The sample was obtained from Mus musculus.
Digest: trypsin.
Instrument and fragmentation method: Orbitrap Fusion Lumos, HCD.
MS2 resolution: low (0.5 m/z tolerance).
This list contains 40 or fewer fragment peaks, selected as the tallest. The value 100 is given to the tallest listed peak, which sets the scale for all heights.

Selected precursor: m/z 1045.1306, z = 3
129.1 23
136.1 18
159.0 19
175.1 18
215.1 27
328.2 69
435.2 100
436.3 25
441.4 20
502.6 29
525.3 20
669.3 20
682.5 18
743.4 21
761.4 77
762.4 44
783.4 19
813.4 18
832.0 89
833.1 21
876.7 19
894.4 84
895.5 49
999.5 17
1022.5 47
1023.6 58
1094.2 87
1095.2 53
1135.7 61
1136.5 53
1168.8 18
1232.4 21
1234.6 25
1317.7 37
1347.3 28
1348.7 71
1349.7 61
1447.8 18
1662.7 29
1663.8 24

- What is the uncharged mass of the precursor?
  Subtract 1.00728 from the m/z and multiply the result by 3: 3132.370 Da.

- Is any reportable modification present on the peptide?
  Yes, oxidation on M8.

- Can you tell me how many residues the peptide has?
  27 residues in total.

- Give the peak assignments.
  136.1  immonium Y
175.1  y1
215.1  b2
328.2  b3
435.2  y3
436.3  y3 isotope
441.4  b4
502.6  y8++
525.3  b5-NH3
682.5  y11++
743.4  y6-H2O
761.4  y6
762.4  y6 isotope
783.4  y13++
832.0  y14++
1094.2  y19++
1232.4  y21++
1234.6  y10
1347.3  y23++
1662.7  y14
1663.8  y14 isotope

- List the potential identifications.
  VDIITEEM[Oxidation]PENALPSDEDDKDPNDPYR
Confidence: 0.99